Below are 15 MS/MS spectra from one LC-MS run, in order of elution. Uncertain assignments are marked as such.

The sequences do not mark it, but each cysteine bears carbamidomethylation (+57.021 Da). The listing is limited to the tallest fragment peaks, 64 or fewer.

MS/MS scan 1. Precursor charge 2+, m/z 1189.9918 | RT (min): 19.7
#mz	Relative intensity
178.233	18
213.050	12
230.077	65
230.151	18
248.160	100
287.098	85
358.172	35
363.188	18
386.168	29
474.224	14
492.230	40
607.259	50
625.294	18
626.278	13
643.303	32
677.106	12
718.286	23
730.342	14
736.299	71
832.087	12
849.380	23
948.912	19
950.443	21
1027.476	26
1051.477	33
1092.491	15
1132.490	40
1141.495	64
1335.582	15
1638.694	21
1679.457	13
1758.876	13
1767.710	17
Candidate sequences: {"NDGVKESSES(ph)TNTTIEDEDTK": "low", "NDGVKESSEST(ph)NTTIEDEDTK": "very low", "NDGVKESS(ph)ESTNTTIEDEDTK": "very low"}
The site of the modification is ambiguous.
Matched peaks for the leading candidate: 213.050 (b2-NH3), 230.077 (b2), 230.151 (y2-H2O), 248.160 (y2), 287.098 (b3), 358.172 (a4), 363.188 (y3), 386.168 (b4), 474.224 (y4-H2O), 492.230 (y4), 607.259 (y5), 625.294 (b6-H2O), 626.278 (b6-NH3), 643.303 (b6), 718.286 (y6-H2O), 730.342 (b7), 736.299 (y6), 849.380 (y7), 950.443 (y8), 1051.477 (y9), 1335.582 (y12-H3PO4), 1638.694 (y15-H3PO4)

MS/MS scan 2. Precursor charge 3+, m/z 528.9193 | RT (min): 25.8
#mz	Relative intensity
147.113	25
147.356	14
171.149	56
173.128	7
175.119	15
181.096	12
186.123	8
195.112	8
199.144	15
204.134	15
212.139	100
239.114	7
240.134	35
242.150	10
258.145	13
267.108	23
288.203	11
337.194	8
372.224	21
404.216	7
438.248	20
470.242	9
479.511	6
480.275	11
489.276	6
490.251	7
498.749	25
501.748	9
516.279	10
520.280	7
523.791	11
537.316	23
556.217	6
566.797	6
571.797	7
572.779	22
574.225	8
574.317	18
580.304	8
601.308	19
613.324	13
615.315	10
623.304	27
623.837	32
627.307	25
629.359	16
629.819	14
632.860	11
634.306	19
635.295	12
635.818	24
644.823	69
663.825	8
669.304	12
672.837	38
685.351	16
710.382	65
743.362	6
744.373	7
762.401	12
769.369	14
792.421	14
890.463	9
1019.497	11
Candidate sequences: {"VVSS(ph)IEQKTEGAEK": "fairly high", "VVS(ph)SIEQKTEGAEK": "very low"}
The site of the modification is ambiguous.
Matched peaks for the leading candidate: 147.113 (y1), 171.149 (a2), 199.144 (b2), 258.145 (y2-H2O), 404.216 (y4), 501.748 (y9-NH3²⁺), 566.797 (y10²⁺), 601.308 (y11-H3PO4²⁺), 634.306 (y6), 644.823 (y12-H3PO4²⁺), 762.401 (y7), 890.463 (y8), 1019.497 (y9)

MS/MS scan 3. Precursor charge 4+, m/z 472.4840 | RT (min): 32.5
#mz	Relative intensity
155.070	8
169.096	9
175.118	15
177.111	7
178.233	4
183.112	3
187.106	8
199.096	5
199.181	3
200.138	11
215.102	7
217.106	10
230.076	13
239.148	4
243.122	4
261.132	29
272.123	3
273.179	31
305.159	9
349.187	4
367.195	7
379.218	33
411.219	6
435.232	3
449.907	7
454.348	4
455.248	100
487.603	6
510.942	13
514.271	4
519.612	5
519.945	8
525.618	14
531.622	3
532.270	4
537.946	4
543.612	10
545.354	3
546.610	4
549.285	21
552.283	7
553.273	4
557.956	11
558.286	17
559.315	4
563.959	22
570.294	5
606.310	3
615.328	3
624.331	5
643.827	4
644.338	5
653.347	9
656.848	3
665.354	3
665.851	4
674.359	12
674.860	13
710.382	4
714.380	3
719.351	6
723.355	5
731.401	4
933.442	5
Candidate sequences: {"VDNLTYRTS(ph)PDTLRR": "medium", "VDNLT(ph)YRTSPDTLRR": "very low", "VDNLTYRT(ph)SPDTLRR": "very low"}
The site of the modification is ambiguous.
Matched peaks for the leading candidate: 175.118 (y1), 187.106 (a2), 215.102 (b2), 273.179 (y4²⁺), 379.218 (y6²⁺), 545.354 (y4), 558.286 (y13³⁺), 674.359 (y11-H3PO4²⁺), 674.860 (y11-H3PO4²⁺ iso1), 723.355 (y11²⁺)

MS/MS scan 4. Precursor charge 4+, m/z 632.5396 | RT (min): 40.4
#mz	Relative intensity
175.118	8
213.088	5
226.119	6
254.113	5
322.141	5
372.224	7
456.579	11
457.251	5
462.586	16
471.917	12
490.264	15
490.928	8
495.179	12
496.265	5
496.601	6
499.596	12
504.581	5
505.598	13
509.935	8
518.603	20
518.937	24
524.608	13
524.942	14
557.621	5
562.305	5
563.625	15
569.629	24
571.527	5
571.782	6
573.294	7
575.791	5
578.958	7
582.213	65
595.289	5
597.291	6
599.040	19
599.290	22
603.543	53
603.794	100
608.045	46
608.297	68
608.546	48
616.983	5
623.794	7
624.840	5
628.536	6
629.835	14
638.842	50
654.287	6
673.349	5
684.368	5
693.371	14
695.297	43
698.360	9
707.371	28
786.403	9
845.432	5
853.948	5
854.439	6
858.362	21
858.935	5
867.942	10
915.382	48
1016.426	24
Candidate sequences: {"EGNVRVS(ph)RELPGHTGYLSCCR": "fairly high"}
Matched peaks: 175.118 (y1), 322.141 (internal TGY), 495.179 (y3), 504.581 (b13³⁺), 582.213 (y4), 608.045 (precursor-H3PO4⁴⁺), 608.297 (precursor-H3PO4⁴⁺ iso1), 608.546 (precursor-H3PO4⁴⁺ iso2), 638.842 (b12-H3PO4²⁺), 654.287 (y11²⁺), 695.297 (y5), 707.371 (b13-H3PO4²⁺), 786.403 (b15-H3PO4²⁺), 858.362 (y6), 867.942 (b16-H3PO4²⁺), 915.382 (y7), 1016.426 (y8)

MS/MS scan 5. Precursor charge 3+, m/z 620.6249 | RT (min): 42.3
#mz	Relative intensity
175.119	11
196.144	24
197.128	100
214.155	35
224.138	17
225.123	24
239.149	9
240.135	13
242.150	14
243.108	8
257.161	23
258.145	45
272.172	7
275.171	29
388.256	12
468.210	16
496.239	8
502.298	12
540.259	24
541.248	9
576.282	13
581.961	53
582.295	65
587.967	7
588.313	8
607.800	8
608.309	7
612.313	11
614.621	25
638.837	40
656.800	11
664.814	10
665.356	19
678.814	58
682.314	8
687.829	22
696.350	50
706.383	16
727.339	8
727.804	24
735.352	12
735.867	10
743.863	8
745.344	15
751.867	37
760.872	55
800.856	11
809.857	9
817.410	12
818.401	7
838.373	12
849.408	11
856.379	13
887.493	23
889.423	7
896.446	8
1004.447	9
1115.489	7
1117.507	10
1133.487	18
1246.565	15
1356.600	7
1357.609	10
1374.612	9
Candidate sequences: {"QLEDGRTLS(ph)DYNIQK": "high"}
Matched peaks: 214.155 (a2), 224.138 (b2-H2O), 225.123 (b2-NH3), 242.150 (b2), 257.161 (y2-H2O), 258.145 (y2-NH3), 275.171 (y2), 388.256 (y3), 468.210 (b4-H2O), 502.298 (y4), 587.967 (precursor-H3PO4³⁺), 614.621 (precursor-H2O³⁺), 638.837 (y11-H3PO4²⁺), 665.356 (y5), 678.814 (y11-H2O²⁺), 682.314 (b6-NH3), 687.829 (y11²⁺), 696.350 (y12-H3PO4²⁺), 727.804 (b12-H2O²⁺), 745.344 (y12²⁺), 760.872 (y13-H3PO4²⁺), 800.856 (y13-H2O²⁺), 809.857 (y13²⁺), 817.410 (y14-H3PO4²⁺), 849.408 (y7-H3PO4), 896.446 (b8-NH3), 1357.609 (y11-NH3), 1374.612 (b12-H3PO4)

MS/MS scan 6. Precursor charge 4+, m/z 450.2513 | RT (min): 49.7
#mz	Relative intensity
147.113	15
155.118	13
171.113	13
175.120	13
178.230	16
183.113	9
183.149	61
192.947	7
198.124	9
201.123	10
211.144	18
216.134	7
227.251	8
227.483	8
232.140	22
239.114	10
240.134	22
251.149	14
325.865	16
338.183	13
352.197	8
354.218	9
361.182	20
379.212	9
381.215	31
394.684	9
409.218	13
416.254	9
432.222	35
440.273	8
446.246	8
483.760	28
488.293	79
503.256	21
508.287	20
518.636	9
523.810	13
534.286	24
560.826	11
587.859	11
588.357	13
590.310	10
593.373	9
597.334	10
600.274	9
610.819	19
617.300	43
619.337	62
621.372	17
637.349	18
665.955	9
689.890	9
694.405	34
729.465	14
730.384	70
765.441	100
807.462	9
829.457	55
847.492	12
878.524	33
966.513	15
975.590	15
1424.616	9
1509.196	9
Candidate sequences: {"KSS(ph)IQKAPIAFRPFK": "fairly high", "KS(ph)SIQKAPIAFRPFK": "very low"}
The site of the modification is ambiguous.
Matched peaks for the leading candidate: 147.113 (y1), 198.124 (b2-H2O), 216.134 (b2), 232.140 (y5³⁺), 325.865 (y8³⁺), 488.293 (y8²⁺), 523.810 (y9²⁺), 587.859 (y10²⁺), 588.357 (y10²⁺ iso1), 694.405 (y5), 765.441 (y6), 878.524 (y7)
Likely co-fragmented peptide: LGITHVLNAAEGR [z=3] - 171.113 (b2), 175.120 (y1), 361.182 (y3), 432.222 (y4), 503.256 (y5), 617.300 (y6), 621.372 (b6), 730.384 (y7), 829.457 (y8), 966.513 (y9)

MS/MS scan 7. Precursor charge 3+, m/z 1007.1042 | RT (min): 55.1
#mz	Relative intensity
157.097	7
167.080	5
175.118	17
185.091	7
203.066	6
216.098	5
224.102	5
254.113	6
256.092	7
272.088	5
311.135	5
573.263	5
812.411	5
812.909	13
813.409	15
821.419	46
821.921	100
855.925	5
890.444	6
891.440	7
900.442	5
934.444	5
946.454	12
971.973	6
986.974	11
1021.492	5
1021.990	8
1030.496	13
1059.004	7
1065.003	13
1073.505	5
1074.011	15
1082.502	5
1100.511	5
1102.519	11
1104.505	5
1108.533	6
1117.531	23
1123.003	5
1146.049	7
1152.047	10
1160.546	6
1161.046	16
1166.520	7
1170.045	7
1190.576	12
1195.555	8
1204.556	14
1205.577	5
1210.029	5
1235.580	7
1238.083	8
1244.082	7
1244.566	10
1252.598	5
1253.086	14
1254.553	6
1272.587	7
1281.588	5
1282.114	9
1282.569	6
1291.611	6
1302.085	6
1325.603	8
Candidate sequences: {"ASDSGPSSSSSSSSS(ph)PPRTPFPYITCHR": "medium"}
Matched peaks: 175.118 (y1), 256.092 (b3-H2O), 812.411 (y13-H2O²⁺), 812.909 (y13-NH3²⁺), 813.409 (y13-NH3²⁺ iso1), 821.419 (y13²⁺), 855.925 (y14-H3PO4²⁺), 946.454 (y7), 1073.505 (y19-H3PO4²⁺), 1160.546 (y21-H3PO4²⁺), 1190.576 (y9)

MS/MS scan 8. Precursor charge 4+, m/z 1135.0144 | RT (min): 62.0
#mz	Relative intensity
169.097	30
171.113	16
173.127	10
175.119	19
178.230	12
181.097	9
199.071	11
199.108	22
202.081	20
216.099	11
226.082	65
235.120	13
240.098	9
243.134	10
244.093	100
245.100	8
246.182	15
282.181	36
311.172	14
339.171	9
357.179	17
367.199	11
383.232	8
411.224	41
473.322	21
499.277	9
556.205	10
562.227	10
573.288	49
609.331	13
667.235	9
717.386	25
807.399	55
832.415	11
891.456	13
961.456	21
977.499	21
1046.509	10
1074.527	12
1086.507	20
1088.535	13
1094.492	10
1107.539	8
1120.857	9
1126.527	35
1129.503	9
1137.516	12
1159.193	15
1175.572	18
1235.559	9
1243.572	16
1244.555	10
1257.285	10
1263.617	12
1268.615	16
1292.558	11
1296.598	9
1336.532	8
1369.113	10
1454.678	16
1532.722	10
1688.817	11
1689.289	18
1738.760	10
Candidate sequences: unknown

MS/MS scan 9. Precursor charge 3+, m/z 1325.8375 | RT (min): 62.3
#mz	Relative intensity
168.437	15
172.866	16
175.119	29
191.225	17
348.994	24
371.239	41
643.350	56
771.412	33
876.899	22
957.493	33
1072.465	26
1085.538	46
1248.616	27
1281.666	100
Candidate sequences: {"IQQFDDEEEEEEEGQGS(ph)AES(ph)DGEYGAWQGSQPVR": "low"}
Matched peaks: 175.119 (y1), 371.239 (y3), 643.350 (y6), 771.412 (y7), 957.493 (y8), 1085.538 (y10), 1248.616 (y11)

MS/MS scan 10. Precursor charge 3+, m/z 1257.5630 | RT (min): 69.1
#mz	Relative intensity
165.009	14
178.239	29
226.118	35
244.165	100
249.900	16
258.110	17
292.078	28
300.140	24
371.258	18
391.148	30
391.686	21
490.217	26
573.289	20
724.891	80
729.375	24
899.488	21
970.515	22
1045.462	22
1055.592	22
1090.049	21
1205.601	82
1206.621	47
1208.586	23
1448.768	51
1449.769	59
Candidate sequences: {"VETPGTEEEEEEEEAS(ph)PLQEPPGQVAGIVSSPDPK": "low", "VET(ph)PGTEEEEEEEEASPLQEPPGQVAGIVSSPDPK": "very low"}
The site of the modification is ambiguous.
Matched peaks for the leading candidate: 244.165 (y2), 724.891 (y15²⁺), 729.375 (y7), 899.488 (y9), 970.515 (y10), 1448.768 (y15), 1449.769 (y15 iso1)

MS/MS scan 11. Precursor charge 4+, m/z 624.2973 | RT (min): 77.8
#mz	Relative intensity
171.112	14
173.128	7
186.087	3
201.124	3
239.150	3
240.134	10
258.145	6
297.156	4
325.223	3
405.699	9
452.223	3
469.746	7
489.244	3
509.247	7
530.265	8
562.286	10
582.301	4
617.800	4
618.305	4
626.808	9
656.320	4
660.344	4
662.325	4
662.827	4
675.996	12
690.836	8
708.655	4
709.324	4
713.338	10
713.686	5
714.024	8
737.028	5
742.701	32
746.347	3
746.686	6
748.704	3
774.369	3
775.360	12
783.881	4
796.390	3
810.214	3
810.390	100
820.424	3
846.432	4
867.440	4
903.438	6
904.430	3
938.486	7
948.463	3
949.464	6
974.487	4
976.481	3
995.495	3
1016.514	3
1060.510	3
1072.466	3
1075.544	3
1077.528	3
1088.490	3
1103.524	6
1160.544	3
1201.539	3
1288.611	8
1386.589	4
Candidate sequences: {"GLSLSRFS(ph)WGAEGQKPGFGYGGR": "low", "GLSLS(ph)RFSWGAEGQKPGFGYGGR": "very low"}
The site of the modification is ambiguous.
Matched peaks for the leading candidate: 171.112 (b2), 173.128 (internal LS-CO), 186.087 (internal GQ), 201.124 (internal LS), 240.134 (b3-H2O), 258.145 (b3), 405.699 (y8²⁺), 452.223 (y4), 469.746 (y9²⁺), 509.247 (y5), 562.286 (y11²⁺), 617.800 (y12-H2O²⁺), 618.305 (y12-H2O²⁺ iso1), 626.808 (y12²⁺), 656.320 (y6), 662.325 (y13²⁺), 662.827 (y13²⁺ iso1), 690.836 (y14²⁺), 708.655 (y19³⁺), 713.338 (y7), 746.347 (y20³⁺), 746.686 (y20³⁺ iso1), 775.360 (y21³⁺), 783.881 (y15²⁺), 810.390 (y8), 938.486 (y9), 1160.544 (b22²⁺)

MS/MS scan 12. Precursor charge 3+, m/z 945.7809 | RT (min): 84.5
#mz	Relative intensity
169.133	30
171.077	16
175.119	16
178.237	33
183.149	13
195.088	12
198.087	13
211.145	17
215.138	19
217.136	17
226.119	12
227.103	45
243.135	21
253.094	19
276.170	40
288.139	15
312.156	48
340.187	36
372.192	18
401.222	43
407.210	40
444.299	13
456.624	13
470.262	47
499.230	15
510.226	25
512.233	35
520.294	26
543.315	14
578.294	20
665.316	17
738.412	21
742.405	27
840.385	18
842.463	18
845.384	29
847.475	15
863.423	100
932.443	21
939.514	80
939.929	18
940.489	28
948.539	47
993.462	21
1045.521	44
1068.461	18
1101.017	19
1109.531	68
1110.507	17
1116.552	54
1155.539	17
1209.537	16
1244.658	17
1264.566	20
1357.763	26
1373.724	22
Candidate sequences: {"FKMLPELFQDDEKAIS(ph)PTSATSSGR": "high"}
Matched peaks: 175.119 (y1), 276.170 (b2), 340.187 (internal LPE), 407.210 (b3), 520.294 (b4), 578.294 (y6), 665.316 (y7), 863.423 (y9), 932.443 (y10-H3PO4), 939.929 (y18-H3PO4²⁺), 1045.521 (y11-H3PO4), 1109.531 (y21-H3PO4²⁺), 1116.552 (y12-H3PO4), 1244.658 (y13-H3PO4), 1373.724 (y14-H3PO4)

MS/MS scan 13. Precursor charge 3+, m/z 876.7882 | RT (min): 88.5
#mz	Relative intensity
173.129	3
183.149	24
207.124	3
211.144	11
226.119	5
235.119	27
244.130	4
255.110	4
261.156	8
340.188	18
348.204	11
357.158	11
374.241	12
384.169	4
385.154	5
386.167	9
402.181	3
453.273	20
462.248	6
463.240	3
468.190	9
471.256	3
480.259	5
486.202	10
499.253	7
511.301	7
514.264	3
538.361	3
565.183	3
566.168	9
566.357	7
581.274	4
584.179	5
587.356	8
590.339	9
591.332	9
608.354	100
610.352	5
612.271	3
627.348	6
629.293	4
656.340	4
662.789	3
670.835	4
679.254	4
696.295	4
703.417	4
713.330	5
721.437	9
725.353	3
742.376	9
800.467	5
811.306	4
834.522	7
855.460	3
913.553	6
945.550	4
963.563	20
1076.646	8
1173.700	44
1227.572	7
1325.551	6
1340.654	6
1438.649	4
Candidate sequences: {"QGS(ph)FTIDKPSSNIPIELIPHINK": "medium", "QGSFT(ph)IDKPSSNIPIELIPHINK": "very low"}
The site of the modification is ambiguous.
Matched peaks for the leading candidate: 183.149 (internal IP-CO), 207.124 (internal PH-CO), 211.144 (internal IP), 235.119 (internal PH), 244.130 (y2-NH3), 255.110 (b3-H3PO4), 261.156 (y2), 340.188 (internal PIE), 348.204 (internal IPH), 374.241 (y3), 386.167 (internal PSSN), 402.181 (b4-H3PO4), 453.273 (internal IPIE), 462.248 (internal PHIN), 499.253 (internal PSSNI), 511.301 (y4), 566.357 (internal PIELI), 584.179 (b5-NH3), 587.356 (y10²⁺), 591.332 (y5-NH3), 608.354 (y5), 662.789 (b12-H2O²⁺), 721.437 (y6), 811.306 (b7-H2O), 834.522 (y7), 945.550 (y8-H2O), 963.563 (y8), 1076.646 (y9), 1173.700 (y10), 1325.551 (b12-NH3)

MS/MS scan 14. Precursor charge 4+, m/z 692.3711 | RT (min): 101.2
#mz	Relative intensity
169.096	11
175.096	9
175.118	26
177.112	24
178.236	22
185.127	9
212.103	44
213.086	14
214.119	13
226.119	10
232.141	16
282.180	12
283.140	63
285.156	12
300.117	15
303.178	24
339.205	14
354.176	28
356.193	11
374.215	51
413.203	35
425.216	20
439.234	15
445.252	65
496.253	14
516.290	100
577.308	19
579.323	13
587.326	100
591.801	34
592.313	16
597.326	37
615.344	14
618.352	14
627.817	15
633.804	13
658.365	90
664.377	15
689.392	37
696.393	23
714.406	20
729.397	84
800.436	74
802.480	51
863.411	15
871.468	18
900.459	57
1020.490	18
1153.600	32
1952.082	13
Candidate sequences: {"ETSLLAVPGALS(ph)PLAIPNAAAAAAAAAAGR": "fairly high"}
Matched peaks: 175.118 (y1), 185.127 (internal LA), 212.103 (internal PN), 213.086 (b2-H2O), 214.119 (internal AAA), 226.119 (internal PGA), 232.141 (y2), 282.180 (internal PLA), 283.140 (internal PNA), 285.156 (internal AAAA), 300.117 (b3-H2O), 303.178 (y3), 339.205 (internal PGAL), 354.176 (internal PNAA), 374.215 (y4), 413.203 (b4-H2O), 425.216 (internal PNAAA), 445.252 (y5), 496.253 (internal PNAAAA), 516.290 (y6), 577.308 (y14²⁺), 587.326 (y7), 597.326 (b6-H2O), 658.365 (y8), 696.393 (b7-H2O), 714.406 (b7), 729.397 (y9), 800.436 (y10), 871.468 (y11), 1153.600 (y14)

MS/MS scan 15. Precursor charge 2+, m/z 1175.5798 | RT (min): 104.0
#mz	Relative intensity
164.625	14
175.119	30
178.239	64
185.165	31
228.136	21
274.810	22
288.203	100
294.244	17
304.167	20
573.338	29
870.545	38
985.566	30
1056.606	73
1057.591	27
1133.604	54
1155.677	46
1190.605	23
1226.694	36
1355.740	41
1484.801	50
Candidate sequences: {"VLNTGS(ph)DVEEAVADALLLGDIR": "low", "VLNT(ph)GSDVEEAVADALLLGDIR": "very low"}
The site of the modification is ambiguous.
Matched peaks for the leading candidate: 175.119 (y1), 185.165 (a2), 228.136 (internal LN), 288.203 (y2), 573.338 (y5), 870.545 (y8), 985.566 (y9), 1056.606 (y10), 1155.677 (y11), 1226.694 (y12), 1355.740 (y13), 1484.801 (y14)

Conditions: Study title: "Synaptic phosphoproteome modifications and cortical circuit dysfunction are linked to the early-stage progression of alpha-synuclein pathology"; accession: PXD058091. Species: Mus musculus. Protease: trypsin. Recorded with HCD fragmentation (instrument: Orbitrap Fusion Lumos).